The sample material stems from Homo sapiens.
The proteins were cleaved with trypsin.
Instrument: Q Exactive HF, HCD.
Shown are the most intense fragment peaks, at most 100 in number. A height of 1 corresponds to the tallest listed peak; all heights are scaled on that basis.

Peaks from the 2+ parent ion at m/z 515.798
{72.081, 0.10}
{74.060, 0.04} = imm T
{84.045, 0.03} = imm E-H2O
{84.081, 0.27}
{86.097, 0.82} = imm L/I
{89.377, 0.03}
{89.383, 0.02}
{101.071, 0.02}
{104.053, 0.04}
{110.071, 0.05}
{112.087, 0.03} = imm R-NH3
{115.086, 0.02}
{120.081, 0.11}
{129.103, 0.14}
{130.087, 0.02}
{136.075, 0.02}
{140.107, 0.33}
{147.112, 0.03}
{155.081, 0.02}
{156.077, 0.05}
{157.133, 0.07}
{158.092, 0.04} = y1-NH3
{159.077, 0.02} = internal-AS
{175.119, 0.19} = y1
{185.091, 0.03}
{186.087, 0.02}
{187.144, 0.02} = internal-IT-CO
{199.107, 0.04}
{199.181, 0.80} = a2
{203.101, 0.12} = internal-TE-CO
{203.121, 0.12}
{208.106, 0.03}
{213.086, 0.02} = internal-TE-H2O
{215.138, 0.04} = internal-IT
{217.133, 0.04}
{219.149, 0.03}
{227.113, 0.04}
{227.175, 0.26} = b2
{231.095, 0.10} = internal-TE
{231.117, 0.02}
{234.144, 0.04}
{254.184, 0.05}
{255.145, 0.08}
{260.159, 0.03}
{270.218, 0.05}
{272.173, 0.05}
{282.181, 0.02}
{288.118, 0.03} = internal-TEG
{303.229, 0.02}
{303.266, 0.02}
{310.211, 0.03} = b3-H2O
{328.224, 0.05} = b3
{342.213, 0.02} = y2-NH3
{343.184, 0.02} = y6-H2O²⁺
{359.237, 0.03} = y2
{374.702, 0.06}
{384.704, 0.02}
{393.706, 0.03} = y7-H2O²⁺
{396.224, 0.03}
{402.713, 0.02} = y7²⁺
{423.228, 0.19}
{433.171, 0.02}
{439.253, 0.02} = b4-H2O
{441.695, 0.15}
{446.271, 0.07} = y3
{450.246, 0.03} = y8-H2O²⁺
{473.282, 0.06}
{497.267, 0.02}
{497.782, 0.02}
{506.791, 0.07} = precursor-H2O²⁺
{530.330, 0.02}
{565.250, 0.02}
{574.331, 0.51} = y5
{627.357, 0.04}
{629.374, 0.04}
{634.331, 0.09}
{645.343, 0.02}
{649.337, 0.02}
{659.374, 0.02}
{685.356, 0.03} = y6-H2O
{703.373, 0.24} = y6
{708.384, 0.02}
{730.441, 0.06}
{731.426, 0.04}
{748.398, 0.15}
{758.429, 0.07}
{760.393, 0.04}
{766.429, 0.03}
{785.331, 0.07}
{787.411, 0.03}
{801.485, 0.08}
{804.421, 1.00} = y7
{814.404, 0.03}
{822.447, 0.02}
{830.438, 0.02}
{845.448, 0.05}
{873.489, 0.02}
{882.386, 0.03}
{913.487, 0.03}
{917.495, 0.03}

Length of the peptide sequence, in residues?
9 residues long.

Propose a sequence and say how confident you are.
LITEGASK[Propionyl]R, very likely

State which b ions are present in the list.
b2 and b3.

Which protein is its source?
Isocitrate dehydrogenase [NAD] subunit alpha, mitochondrial (IDH3A, P50213), residues 170 to 178.

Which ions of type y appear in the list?
y1, y2, y3, y5, y6 and y7.